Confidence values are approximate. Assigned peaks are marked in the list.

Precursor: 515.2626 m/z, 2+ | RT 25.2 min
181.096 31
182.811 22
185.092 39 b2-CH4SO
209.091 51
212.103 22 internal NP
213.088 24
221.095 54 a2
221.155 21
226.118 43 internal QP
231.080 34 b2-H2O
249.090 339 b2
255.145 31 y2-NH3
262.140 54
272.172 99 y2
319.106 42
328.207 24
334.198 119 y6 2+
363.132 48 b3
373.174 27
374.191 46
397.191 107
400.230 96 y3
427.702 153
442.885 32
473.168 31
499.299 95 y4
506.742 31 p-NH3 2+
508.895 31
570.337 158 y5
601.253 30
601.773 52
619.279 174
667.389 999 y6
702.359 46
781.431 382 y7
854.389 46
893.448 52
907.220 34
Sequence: M[Oxidation]TNPAVQPR (confidence 99%)
Modifications: oxidation on M1
Molecular formula: C42H72N14O14S
Share of listed intensity explained: 70%
Bond coverage: 6 of 8
Taxon: Homo sapiens
Order taken from the database: M1-T2, P8-R9

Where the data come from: The origin of the sample is Homo sapiens. Sample details: run type: fraction series; material: cell lysate tryptic digest; method: 2D SCX-RP UHPLC-MS/MS, long gradients; fraction: SCX 20 mM salt step. For these spectra the fragmentation method was HCD.